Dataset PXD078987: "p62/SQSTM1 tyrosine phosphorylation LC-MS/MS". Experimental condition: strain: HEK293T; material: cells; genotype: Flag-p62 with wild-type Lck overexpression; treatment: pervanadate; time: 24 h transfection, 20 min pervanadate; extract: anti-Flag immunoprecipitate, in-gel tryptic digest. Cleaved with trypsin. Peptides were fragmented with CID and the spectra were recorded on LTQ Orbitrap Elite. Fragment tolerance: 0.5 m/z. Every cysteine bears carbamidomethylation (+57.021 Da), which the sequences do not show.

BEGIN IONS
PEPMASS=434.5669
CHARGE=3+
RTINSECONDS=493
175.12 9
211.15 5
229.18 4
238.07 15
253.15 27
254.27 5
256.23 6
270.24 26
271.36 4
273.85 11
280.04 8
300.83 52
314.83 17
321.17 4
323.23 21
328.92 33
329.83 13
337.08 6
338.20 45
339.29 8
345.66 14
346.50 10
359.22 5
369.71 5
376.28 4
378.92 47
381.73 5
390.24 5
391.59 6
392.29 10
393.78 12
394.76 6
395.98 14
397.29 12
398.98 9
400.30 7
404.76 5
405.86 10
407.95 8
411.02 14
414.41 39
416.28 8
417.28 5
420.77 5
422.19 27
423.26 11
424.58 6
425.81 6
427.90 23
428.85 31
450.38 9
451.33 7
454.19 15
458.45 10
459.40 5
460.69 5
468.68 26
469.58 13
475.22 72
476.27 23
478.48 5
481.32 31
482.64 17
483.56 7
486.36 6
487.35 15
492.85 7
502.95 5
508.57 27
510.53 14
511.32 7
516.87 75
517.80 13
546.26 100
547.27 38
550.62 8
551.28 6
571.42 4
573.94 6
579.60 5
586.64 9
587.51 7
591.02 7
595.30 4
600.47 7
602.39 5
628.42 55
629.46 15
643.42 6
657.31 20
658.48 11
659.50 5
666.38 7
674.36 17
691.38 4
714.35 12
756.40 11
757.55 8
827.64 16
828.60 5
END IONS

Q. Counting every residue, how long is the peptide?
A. A total of 11 residues.

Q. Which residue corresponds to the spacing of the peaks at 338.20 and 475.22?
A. The gap is 137.02, which matches histidine (H), residue mass 137.06.

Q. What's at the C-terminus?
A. R = arginine.

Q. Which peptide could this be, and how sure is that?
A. LRPGGFQAHYR
Est. probability: 0.99

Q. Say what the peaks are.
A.
y1 175.12
y2 338.20
y3 475.22
y4 546.26
y5 674.36
y9++ 516.87
b2 270.24
b5 481.32
b6 628.42
b6++ 314.83
b7 756.40
b7++ 378.92
b8++ 414.41
y2-NH3 321.17
b2-NH3 253.15
precursor-H2O+++ 428.85
y3 isotope 476.27
y4 isotope 547.27
b6 isotope 629.46

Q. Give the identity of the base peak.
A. The ion observed at m/z 546.26 is y4. It represents the last 4 residues (AHYR), charge 1+.

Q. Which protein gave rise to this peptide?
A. Sequestosome-1 (SQSTM1, Q13501), residues 58 to 68.

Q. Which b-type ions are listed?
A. b2, b5, b6, b7 and b8.